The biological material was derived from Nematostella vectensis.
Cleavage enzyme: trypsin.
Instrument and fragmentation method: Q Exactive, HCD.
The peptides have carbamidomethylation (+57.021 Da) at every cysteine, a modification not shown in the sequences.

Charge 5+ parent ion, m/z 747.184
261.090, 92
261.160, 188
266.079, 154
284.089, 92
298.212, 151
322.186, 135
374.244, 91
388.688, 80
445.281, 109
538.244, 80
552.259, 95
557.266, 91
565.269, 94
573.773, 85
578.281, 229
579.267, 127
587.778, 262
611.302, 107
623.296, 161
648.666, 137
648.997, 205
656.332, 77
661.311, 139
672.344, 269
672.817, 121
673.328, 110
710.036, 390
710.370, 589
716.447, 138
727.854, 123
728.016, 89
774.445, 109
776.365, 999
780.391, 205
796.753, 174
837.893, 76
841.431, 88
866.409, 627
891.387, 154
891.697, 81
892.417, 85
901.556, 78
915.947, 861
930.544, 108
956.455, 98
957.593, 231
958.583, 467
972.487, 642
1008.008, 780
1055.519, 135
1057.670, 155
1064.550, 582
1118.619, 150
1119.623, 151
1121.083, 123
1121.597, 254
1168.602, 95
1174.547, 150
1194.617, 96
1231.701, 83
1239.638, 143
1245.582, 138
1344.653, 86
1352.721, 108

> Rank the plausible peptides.
AVENFQGDKNAAVFILAIVGDRPTWKDPNNEFR [confident]

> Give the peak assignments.
FI internal at 261.160 | ILA internal at 298.212 | y2+ at 322.186 | FIL internal at 374.244 | y6++ at 388.688 | FILA internal at 445.281 | b10++ at 552.259 | y4+ at 565.269 | b11-NH3++ at 579.267 | b11++ at 587.778 | b12++ at 623.296 | y16+++ at 648.666 | y16+++ iso1 at 648.997 | y5-H2O+ at 661.311 | y17+++ at 672.344 | y18+++ at 710.036 | y18+++ iso1 at 710.370 | y6+ at 776.365 | y12++ at 780.391 | y20+++ at 796.753 | y13++ at 837.893 | y14++ at 866.409 | y7+ at 891.387 | y15++ at 915.947 | y16++ at 972.487 | y17++ at 1008.008 | y18++ at 1064.550 | y19++ at 1121.083 | b11+ at 1174.547 | y20++ at 1194.617 | b12+ at 1245.582 | b13+ at 1344.653

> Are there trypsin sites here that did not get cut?
2; cleavage was missed after K9 and K26.

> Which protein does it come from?
Thioredoxin domain-containing protein 17 (NEMVEDRAFT_v1g165587, A7S2D0), residues 57 to 89.

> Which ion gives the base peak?
m/z 776.365 is identified as y6+, representing the last 6 residues (PNNEFR), charge 1+.

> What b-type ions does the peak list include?
b10, b11, b12 and b13.